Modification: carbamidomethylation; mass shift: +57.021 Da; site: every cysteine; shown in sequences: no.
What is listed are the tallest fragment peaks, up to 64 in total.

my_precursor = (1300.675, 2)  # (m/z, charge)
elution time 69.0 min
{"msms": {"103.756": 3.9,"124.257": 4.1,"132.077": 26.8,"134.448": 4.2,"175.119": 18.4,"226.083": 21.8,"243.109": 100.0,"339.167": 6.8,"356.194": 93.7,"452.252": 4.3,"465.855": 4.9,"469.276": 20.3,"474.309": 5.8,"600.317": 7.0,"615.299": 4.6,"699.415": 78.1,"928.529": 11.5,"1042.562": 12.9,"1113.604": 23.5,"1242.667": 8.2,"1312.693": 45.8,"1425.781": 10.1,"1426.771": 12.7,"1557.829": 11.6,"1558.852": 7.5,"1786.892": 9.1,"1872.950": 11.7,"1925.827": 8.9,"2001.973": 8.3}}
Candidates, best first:
* NQILMQSGTAMLAQANTQPQSVIR [0.99]
Modifications: none | Calculated monoisotopic mass: 2599.3210 Da | Cleavages seen: 13 of 23 | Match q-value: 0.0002 | Protein: Flagellin (HMPREF9195_00385, A0AA87NND2)
Ion assignments: y1 (175.12), y4 (474.31), y6 (699.42), y8 (928.53), y9 (1042.56), y10 (1113.60), y12 (1312.69), y13 (1425.78), y18 (1872.95), b2 (243.11), b3 (356.19), b4 (469.28), b5 (600.32), b2-NH3 (226.08), b3-NH3 (339.17), b4-NH3 (452.25)

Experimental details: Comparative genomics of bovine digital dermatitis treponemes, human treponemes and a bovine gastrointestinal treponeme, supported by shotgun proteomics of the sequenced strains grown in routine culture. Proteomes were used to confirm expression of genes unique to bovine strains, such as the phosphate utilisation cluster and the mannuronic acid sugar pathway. Experimental condition: organism: Treponema sp. T19; material: cell pellet. Digested with trypsin. Mass spectrometer: Q Exactive.